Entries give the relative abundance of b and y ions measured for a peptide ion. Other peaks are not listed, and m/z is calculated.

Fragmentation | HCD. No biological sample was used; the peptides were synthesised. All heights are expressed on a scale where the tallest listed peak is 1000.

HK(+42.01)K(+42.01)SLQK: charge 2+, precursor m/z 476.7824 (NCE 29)
147.1128 = 1000 <y(1)>
275.1714 = 120 <y(2)>
283.1583 = 100 <b(4)²⁺>
308.1717 = 470 <b(2)>
408.2529 = 80 <y(6)²⁺>
475.2875 = 100 <y(4)>
565.3093 = 350 <b(4)>
645.3930 = 620 <y(5)>
678.3933 = 500 <b(5)>
806.4519 = 440 <b(6)>
815.4985 = 800 <y(6)>

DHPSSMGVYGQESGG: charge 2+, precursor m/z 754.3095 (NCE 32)
133.0608 = 220 <y(2)>
220.0928 = 250 <y(3)>
253.0931 = 400 <b(2)>
350.1459 = 50 <b(3)>
487.7055 = 60 <b(9)²⁺>
516.2162 = 80 <b(10)²⁺>
524.2100 = 60 <b(5)>
534.2155 = 70 <y(6)>
655.2504 = 80 <b(6)>
697.2787 = 90 <y(7)>
712.2719 = 330 <b(7)>
811.3403 = 1000 <b(8)>
974.4036 = 370 <b(9)>
1031.4250 = 170 <b(10)>
1159.4836 = 190 <b(11)>
1288.5262 = 50 <b(12)>

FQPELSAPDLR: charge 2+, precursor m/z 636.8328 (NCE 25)
276.1343 = 380 <b(2)>
288.2030 = 100 <y(2)>
499.2693 = 1000 <y(9)²⁺>
500.2827 = 50 <y(4)>
571.3198 = 30 <y(5)>
615.3137 = 20 <b(5)>
658.3519 = 110 <y(6)>
771.4359 = 100 <y(7)>
900.4785 = 30 <y(8)>
997.5313 = 970 <y(9)>

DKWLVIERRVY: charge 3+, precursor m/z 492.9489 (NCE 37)
182.0812 = 20 <y(1)>
244.1292 = 50 <b(2)>
297.1795 = 80 <y(4)²⁺>
418.2429 = 20 <y(6)²⁺>
430.2085 = 30 <b(3)>
437.2507 = 20 <y(3)>
467.7771 = 100 <y(7)²⁺>
524.3191 = 450 <y(8)²⁺>
543.2925 = 10 <b(4)>
593.3518 = 30 <y(4)>
617.3588 = 1000 <y(9)²⁺>
681.4062 = 20 <y(10)²⁺>
934.5469 = 10 <y(7)>

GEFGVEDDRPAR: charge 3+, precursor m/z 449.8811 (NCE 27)
175.1190 = 20 <y(1)>
187.0713 = 140 <b(2)>
250.1586 = 80 <y(4)²⁺>
307.6721 = 170 <y(5)²⁺>
343.2088 = 30 <y(3)>
365.1855 = 40 <y(6)²⁺>
429.7068 = 130 <y(7)²⁺>
479.2411 = 140 <y(8)²⁺>
499.3099 = 30 <y(4)>
507.7518 = 740 <y(9)²⁺>
581.2860 = 1000 <y(10)²⁺>

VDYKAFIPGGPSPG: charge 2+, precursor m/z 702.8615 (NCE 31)
173.0921 = 900 <y(2)>
215.1026 = 20 <b(2)>
260.1241 = 30 <y(3)>
357.1768 = 70 <y(4)>
414.1983 = 60 <y(5)>
471.2198 = 20 <y(6)>
506.2609 = 60 <b(4)>
524.7767 = 10 <b(10)²⁺>
568.2725 = 1000 <y(7)>
577.2980 = 80 <b(5)>
681.3566 = 80 <y(8)>
724.3665 = 170 <b(6)>
837.4505 = 410 <b(7)>
934.5033 = 20 <b(8)>
991.5247 = 20 <b(9)>
1048.5463 = 80 <b(10)>
1232.6310 = 80 <b(12)>

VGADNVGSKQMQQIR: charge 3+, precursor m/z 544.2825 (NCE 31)
157.0972 = 180 <b(2)>
175.1190 = 100 <y(1)>
228.1343 = 30 <b(3)>
288.2030 = 30 <y(2)>
343.1612 = 40 <b(4)>
416.2616 = 60 <y(3)>
457.2041 = 60 <b(5)>
466.2607 = 40 <y(7)²⁺>
509.7768 = 40 <y(8)²⁺>
538.2875 = 350 <y(9)²⁺>
544.3202 = 760 <y(4)>
587.8217 = 130 <y(10)²⁺>
644.8431 = 170 <y(11)²⁺>
675.3607 = 130 <y(5)>
702.3566 = 190 <y(12)²⁺>
737.8752 = 250 <y(13)²⁺>
766.3859 = 1000 <y(14)²⁺>
803.4193 = 130 <y(6)>
931.5142 = 30 <y(7)>
1018.5462 = 30 <y(8)>
1075.5677 = 140 <y(9)>

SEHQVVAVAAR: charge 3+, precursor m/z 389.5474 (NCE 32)
175.1190 = 400 <y(1)>
208.6344 = 10 <y(4)²⁺>
217.0819 = 30 <b(2)>
246.1561 = 140 <y(2)>
291.1375 = 30 <b(5)²⁺>
317.1932 = 690 <y(3)>
354.1408 = 230 <b(3)>
416.2616 = 510 <y(4)>
482.1994 = 610 <b(4)>
487.2987 = 1000 <y(5)>
581.2678 = 500 <b(5)>
586.3671 = 80 <y(6)>
680.3362 = 120 <b(6)>
751.3734 = 60 <b(7)>

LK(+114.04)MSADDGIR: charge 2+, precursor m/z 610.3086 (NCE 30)
175.1190 = 30 <y(1)>
345.2245 = 140 <y(3)>
356.2292 = 110 <b(2)>
460.2514 = 90 <y(4)>
487.2697 = 70 <b(3)>
553.7666 = 250 <y(9)²⁺>
574.3018 = 10 <b(4)>
575.2784 = 40 <y(5)>
646.3155 = 80 <y(6)>
733.3475 = 370 <y(7)>
864.3880 = 1000 <y(8)>
875.3928 = 10 <b(7)>
1106.5259 = 40 <y(9)>

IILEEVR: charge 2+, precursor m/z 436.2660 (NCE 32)
175.1190 = 100 <y(1)>
227.1754 = 150 <b(2)>
274.1874 = 160 <y(2)>
403.2299 = 80 <y(3)>
532.2725 = 170 <y(4)>
645.3566 = 1000 <y(5)>
758.4407 = 190 <y(6)>

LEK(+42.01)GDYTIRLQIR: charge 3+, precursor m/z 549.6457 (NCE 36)
175.1190 = 130 <y(1)>
243.1339 = 70 <b(2)>
288.2030 = 20 <y(2)>
343.2270 = 10 <y(5)²⁺>
399.7690 = 20 <y(6)²⁺>
413.2395 = 30 <b(3)>
416.2616 = 30 <y(3)>
450.2929 = 40 <y(7)²⁺>
529.3456 = 60 <y(4)>
531.8246 = 590 <y(8)²⁺>
589.3380 = 90 <y(9)²⁺>
617.8488 = 890 <y(10)²⁺>
702.9016 = 1000 <y(11)²⁺>
767.4229 = 570 <y(12)²⁺>

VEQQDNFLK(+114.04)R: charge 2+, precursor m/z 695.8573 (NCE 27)
175.1190 = 450 <y(1)>
229.1183 = 470 <b(2)>
357.1768 = 350 <b(3)>
417.2568 = 440 <y(2)>
453.7432 = 20 <y(6)²⁺>
485.2354 = 100 <b(4)>
517.7725 = 50 <y(7)²⁺>
530.3409 = 460 <y(3)>
581.8018 = 470 <y(8)²⁺>
600.2624 = 100 <b(5)>
608.8015 = 20 <b(9)²⁺>
646.3231 = 290 <y(9)²⁺>
677.4093 = 400 <y(4)>
714.3053 = 30 <b(6)>
791.4523 = 580 <y(5)>
861.3737 = 70 <b(7)>
906.4792 = 1000 <y(6)>
974.4578 = 30 <b(8)>
1034.5377 = 980 <y(7)>
1162.5963 = 480 <y(8)>
1216.5957 = 80 <b(9)>
1291.6389 = 50 <y(9)>